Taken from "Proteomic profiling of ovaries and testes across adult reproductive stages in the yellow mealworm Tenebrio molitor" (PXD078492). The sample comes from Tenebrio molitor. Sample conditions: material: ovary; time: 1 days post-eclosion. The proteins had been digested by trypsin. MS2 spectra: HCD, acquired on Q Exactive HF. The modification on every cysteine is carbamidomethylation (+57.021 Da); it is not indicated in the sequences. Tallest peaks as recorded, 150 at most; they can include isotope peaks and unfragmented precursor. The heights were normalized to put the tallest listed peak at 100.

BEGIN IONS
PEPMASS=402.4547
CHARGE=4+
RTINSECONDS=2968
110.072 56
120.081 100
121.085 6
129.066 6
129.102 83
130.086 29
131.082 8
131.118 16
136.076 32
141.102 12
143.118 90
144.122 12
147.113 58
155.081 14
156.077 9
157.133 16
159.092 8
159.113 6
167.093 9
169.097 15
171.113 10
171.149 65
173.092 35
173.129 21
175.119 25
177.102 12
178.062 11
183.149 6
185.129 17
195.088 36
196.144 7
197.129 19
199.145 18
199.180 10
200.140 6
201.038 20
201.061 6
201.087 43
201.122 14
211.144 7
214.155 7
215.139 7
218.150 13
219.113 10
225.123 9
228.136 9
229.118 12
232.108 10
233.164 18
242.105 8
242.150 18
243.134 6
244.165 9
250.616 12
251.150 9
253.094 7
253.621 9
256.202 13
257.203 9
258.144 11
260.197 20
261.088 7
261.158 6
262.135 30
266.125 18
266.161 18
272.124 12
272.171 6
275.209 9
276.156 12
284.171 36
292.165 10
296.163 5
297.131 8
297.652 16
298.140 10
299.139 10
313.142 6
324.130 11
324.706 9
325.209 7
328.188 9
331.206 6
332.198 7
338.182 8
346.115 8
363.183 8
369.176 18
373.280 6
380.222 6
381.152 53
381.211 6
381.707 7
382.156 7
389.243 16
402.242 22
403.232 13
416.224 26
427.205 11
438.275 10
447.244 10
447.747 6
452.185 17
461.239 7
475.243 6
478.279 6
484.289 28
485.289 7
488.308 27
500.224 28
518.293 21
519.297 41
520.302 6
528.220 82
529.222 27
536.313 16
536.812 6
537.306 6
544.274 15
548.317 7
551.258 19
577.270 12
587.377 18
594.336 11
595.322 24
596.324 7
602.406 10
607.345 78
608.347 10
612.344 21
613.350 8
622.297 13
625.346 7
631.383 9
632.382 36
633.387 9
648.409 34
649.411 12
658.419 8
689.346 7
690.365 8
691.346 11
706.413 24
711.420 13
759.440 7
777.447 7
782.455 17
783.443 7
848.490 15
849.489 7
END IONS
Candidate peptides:
1) GHADFPAEAVQSIHK - 99%
Modifications: none; Monoisotopic mass: 1605.7900 Da; Matched intensity: 34%; Backbone bonds with an ion: 11 of 14; Source protein: Secreted protein (GEV33_003483, A0A8J6LHJ4); Residues: 144-158; Protein's organism: Tenebrio molitor; Neutral mass: 1605.790 Da
Ion assignments: 147.113 [y1]; 284.171 [y2]; 484.289 [y4]; 612.344 [y5]; 711.420 [y6]; 782.455 [y7]; 195.088 [b2]; 266.125 [b3]; 381.152 [b4]; 528.220 [b5]; 313.142 [b6++]; 129.102 [y1-H2O]; 130.086 [y1-NH3]; 266.161 [y2-H2O]; 594.336 [y5-H2O]; 595.322 [y5-NH3]; 447.244 [y8-H2O++]; 167.093 [a2]; 500.224 [a5]; 272.124 [int(AEA)]; 298.140 [int(PAE)]; 324.130 [int(HAD)]; 338.182 [int(SIH)]; 369.176 [int(PAEA)]; 110.072 [immonium H]; 120.081 [immonium F]; 121.085 [immonium F M+1]; 382.156 [b4 M+1]; 447.747 [y8-H2O++ M+1]; 485.289 [y4 M+1]; 529.222 [b5 M+1]; 596.324 [y5-NH3 M+1]; 613.350 [y5 M+1]